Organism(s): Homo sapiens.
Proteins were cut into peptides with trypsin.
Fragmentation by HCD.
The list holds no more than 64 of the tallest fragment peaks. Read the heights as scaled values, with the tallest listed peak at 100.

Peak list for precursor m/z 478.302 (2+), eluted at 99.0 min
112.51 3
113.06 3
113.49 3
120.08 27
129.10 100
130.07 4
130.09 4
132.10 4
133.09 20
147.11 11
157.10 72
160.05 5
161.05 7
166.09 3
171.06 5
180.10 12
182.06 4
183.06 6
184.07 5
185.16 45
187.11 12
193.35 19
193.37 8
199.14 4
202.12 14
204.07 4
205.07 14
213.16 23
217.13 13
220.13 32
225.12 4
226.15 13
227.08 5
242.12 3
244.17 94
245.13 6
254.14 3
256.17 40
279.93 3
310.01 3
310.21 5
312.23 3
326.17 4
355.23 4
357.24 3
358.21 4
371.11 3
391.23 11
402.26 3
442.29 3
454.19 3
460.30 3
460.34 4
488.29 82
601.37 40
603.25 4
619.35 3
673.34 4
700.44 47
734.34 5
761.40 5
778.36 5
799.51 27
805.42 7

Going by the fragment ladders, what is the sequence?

With a charge of 2+, the precursor at m/z 478.302 amounts to 954.589 Da as a neutral molecule.

With water plus a proton (19.018) as the starting point, the y ladder from the C-terminus reads:
y1 147.11: +128.09 = K
y2 244.17: +97.06 = P
y3 391.23: +147.06 = F
y4 488.29: +97.06 = P
y5 601.37: +113.08 = L/I
y6 700.44: +99.07 = V
y7 799.51: +99.07 = V
From: last y ion; to: whole peptide (MH+); difference: 156.09 = possibly R, or G + V (order not shown)

b series, read from the N-terminus, starting from a proton (1.007):
b ion 157.10: +156.09 = possibly R, or G + V (order not shown)
b ion 256.17: +99.07 = V
b ion 355.23: +99.06 = V

So far the sequence reads [gap 156.09]VVLPFPK, with masses in place of the unread parts. Leu and Ile weigh the same, so both are written L.

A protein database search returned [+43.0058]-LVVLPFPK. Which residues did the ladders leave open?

- [+43.0058]-L: calculated 156.090, observed 156.09
The whole peptide comes to 954.590 Da, against 954.589 measured.

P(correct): 99%
Assigned peaks: 147.11 y(1); 244.17 y(2); 391.23 y(3); 488.29 y(4); 601.37 y(5); 700.44 y(6); 799.51 y(7); 157.10 b(1); 256.17 b(2); 355.23 b(3); 130.09 y(1)-NH3; 226.15 y(2)-H2O; 129.10 a(1); 185.16 VL-CO internal; 199.14 VV internal; 213.16 VL internal; 217.13 PF-CO internal; 245.13 PF internal; 310.21 VLP internal; 312.23 VVL internal; 358.21 LPF internal; 120.08 imm. F